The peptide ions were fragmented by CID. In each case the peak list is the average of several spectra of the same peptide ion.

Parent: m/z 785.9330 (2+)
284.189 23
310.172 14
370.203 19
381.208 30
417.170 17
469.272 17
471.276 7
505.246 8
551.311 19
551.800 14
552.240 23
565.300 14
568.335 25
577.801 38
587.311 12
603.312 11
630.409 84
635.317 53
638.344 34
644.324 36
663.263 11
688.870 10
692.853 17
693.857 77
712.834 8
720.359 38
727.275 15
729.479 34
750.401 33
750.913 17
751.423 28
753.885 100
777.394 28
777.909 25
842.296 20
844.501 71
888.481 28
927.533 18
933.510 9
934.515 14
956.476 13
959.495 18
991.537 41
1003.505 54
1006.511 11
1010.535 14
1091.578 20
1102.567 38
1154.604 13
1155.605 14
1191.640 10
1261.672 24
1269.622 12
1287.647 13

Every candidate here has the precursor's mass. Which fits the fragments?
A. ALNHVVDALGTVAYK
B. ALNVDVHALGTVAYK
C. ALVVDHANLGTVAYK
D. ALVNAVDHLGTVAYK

It is D, ALVNAVDHLGTVAYK. For the b and y ions, the match counts are 10 for A, 11 for B, 12 for C and 19 for D.

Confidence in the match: very strong
Ions assigned:
m/z 693.857: y13++
m/z 1003.505: y9
m/z 635.317: y12-H2O++
m/z 1102.567: y10
m/z 644.324: y12++
m/z 638.344: y6
m/z 750.401: y14++
m/z 381.208: y3
m/z 888.481: y8
m/z 751.423: y7
m/z 777.394: prec-NH3++
m/z 568.335: b6
m/z 777.909: prec-NH3++ iso1
m/z 1261.672: b13
m/z 284.189: b3
m/z 1091.578: b11
m/z 551.311: b6-NH3
m/z 469.272: b5
m/z 750.913: y14++ iso1
m/z 1155.605: y11-H2O
m/z 310.172: y2
m/z 551.800: y10++
m/z 1287.647: y12
m/z 1269.622: y12-H2O
m/z 587.311: y11++
m/z 933.510: b9